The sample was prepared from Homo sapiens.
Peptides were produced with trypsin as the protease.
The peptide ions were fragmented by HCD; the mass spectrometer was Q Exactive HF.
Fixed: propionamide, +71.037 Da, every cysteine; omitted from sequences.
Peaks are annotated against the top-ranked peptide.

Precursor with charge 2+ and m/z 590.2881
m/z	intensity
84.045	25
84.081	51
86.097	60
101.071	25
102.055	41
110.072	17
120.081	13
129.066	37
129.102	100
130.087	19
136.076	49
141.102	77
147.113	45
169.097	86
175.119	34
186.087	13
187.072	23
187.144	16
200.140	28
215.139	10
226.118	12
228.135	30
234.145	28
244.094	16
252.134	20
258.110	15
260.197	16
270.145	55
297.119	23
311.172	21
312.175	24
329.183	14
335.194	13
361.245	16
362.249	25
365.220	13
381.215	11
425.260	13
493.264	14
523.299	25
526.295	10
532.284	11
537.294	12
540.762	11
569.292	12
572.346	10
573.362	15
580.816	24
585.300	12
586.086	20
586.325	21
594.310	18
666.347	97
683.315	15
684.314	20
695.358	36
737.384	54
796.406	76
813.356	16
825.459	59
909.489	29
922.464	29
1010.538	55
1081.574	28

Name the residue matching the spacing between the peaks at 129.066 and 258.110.
Here the gap is 129.044, a match for glutamate (E) with its residue mass of 129.043.

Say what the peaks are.
129.102: y1-H2O, 666.347: y6, 737.384: y7, 84.081: immonium K-NH3, 147.113: y1, 102.055: immonium E, 129.066: b2, 922.464: y9, 234.145: y2, 101.071: a2, 84.045: immonium E-H2O, 297.119: b4-H2O, 130.087: y1-NH3, 244.094: internal GEG, 258.110: b3, 120.081: immonium F, 569.292: y5, 381.215: y3

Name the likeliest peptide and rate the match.
1. AGEGQAPSTFSK - very high

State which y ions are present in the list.
y1, y2, y3, y5, y6, y7 and y9.

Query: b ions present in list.
b2 and b3.

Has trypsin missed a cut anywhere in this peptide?
There are none.

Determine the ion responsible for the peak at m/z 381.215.
Identity of m/z 381.215: y3 - the last 3 residues (FSK), charge 1+.